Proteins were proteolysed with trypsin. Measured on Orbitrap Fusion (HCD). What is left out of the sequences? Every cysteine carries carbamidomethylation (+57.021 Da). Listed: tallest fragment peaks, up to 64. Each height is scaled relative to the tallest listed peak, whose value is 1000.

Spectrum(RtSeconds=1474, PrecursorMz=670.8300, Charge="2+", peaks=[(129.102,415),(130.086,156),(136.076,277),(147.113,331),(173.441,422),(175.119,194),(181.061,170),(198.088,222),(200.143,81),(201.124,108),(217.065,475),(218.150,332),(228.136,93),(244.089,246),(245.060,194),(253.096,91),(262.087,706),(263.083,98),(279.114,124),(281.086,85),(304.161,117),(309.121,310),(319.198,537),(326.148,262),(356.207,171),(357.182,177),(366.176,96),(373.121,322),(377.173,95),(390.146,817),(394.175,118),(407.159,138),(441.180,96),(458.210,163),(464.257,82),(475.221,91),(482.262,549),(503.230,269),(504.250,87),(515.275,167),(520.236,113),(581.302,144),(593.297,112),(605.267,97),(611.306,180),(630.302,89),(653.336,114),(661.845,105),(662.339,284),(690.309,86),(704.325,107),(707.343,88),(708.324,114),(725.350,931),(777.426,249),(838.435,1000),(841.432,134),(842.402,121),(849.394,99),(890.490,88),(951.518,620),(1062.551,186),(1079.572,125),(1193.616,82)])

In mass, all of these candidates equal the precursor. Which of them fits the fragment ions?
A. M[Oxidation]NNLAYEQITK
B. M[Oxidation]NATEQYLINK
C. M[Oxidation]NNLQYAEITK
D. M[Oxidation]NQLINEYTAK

D, sequence M[Oxidation]NQLINEYTAK. b and y ion matches: 4 for A, 4 for B, 4 for C and 13 for D.

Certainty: 0.99
Peak labels: {"129.10": "y(1)-H2O", "130.09": "y(1)-NH3", "136.08": "immonium Y", "147.11": "y(1)", "198.09": "b(2)-CH4SO", "201.12": "y(2)-NH3", "218.15": "y(2)", "228.14": "internal-IN", "245.06": "b(2)-NH3", "262.09": "b(2)", "319.20": "y(3)", "326.15": "b(3)-CH4SO", "373.12": "b(3)-NH3", "390.15": "b(3)", "407.16": "internal-NEY", "464.26": "y(4)-H2O", "482.26": "y(4)", "503.23": "b(4)", "593.30": "y(5)-H2O", "611.31": "y(5)", "707.34": "y(6)-H2O", "708.32": "y(6)-NH3", "725.35": "y(6)", "838.44": "y(7)", "951.52": "y(8)", "1062.55": "y(9)-NH3", "1079.57": "y(9)", "1193.62": "y(10)"}